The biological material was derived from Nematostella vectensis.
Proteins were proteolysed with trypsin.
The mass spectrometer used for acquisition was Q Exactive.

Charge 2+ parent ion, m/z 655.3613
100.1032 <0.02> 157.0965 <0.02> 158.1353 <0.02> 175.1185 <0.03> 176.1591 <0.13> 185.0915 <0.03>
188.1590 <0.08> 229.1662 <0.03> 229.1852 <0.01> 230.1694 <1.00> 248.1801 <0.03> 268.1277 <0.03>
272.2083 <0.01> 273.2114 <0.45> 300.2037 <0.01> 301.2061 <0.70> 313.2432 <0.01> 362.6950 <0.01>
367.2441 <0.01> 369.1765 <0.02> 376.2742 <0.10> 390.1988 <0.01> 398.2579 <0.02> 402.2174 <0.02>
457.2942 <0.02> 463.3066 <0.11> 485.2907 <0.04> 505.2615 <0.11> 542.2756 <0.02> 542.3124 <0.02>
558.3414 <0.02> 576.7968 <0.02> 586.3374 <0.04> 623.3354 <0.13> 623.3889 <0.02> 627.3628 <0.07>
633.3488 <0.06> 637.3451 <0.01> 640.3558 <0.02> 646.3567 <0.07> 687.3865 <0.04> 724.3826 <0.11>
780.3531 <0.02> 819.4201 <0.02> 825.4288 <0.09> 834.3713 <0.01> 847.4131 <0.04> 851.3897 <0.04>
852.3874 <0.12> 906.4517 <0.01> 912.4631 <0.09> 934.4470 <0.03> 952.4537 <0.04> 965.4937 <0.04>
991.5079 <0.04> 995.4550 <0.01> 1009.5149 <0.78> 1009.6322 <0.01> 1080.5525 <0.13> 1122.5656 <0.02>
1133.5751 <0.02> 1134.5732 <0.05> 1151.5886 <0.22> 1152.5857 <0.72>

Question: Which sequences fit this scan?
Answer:
1. (tmt)-APSTTC(cam)SK(tmt) [99%]

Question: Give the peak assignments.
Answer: tag ion 230.1694, y7 1009.5149, b1 301.2061, a1 273.2114, y3 623.3354, y2 463.3066, y4 724.3826, y7²⁺ 505.2615, y1 376.2742, y6 912.4631, y5 825.4288, prec-H2O²⁺ 646.3567, y7-H2O 991.5079, b4 586.3374, b5 687.3865, b6 847.4131, b3 485.2907, b7 934.4470, int(PS) 185.0915, b2 398.2579, a6 819.4201, int(PS-CO) 157.0965, a3 457.2942, a4 558.3414, y4²⁺ 362.6950, a7 906.4517

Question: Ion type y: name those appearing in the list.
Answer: y1, y2, y3, y4, y5, y6 and y7.

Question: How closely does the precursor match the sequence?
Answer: -2.5 ppm, based on a calculated m/z of 655.3629.

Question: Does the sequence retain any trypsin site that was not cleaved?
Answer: The peptide contains none.

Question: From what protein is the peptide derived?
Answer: Poly [ADP-ribose] polymerase (NEMVEDRAFT_v1g234959, A7S5J9), residues 18 to 25.